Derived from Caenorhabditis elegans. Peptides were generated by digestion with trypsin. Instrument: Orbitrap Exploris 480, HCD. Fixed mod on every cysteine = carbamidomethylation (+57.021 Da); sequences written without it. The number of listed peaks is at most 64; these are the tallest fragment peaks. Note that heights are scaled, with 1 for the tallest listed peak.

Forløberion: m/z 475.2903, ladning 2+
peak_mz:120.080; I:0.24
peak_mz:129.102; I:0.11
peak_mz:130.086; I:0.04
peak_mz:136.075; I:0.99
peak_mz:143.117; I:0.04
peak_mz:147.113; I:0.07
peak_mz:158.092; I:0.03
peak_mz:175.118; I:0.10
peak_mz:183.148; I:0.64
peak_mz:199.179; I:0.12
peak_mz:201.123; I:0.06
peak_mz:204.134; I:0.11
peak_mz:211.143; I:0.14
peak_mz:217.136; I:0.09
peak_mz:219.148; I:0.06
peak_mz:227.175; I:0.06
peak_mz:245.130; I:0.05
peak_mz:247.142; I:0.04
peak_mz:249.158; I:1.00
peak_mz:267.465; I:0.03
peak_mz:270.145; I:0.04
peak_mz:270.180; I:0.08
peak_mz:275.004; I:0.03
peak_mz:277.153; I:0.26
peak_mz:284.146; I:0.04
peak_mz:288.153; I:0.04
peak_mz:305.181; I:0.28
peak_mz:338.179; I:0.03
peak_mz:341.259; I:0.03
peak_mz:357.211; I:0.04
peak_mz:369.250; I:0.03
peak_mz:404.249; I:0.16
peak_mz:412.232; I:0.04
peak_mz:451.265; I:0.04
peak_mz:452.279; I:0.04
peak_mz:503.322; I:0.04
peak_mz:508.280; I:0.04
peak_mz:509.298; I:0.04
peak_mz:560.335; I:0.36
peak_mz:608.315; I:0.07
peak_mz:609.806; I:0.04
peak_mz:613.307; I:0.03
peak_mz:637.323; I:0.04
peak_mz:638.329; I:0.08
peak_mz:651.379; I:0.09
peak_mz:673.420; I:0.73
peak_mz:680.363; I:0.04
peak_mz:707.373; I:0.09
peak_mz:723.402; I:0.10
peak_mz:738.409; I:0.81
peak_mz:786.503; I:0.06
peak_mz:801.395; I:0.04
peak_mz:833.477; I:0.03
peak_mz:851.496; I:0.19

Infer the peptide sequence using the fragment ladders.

For precursor m/z 475.2903 and charge 2+: neutral mass 948.566 Da.

y series, read from the C-terminus, beginning at water plus a proton (19.018):
y1 147.113: +128.095 = K
y2 204.134: +57.021 = G
y3 305.181: +101.047 = T
y4 404.249: +99.068 = V
y5 503.322: +99.073 = V
y6 560.335: +57.013 = G
y7 673.420: +113.085 = L/I
y8 786.503: +113.083 = L/I
Whole peptide (MH+) minus the last y ion: 163.07 = Y

Answer: the peptide is YIIGVVTGK, with calculated mass 948.564 Da. Telling L from I takes more than these masses.

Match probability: 99%
Ion assignments: 129.102 = y1-H2O; 130.086 = y1-NH3; 136.075 = imm Y; 147.113 = y1; 199.179 = int II-CO; 201.123 = int VT; 204.134 = y2; 227.175 = int II; 249.158 = a2; 270.180 = int IGV; 277.153 = b2; 288.153 = y3-NH3; 305.181 = y3; 357.211 = int GVVT; 369.250 = int IGVV; 404.249 = y4; 503.322 = y5; 560.335 = y6; 673.420 = y7; 786.503 = y8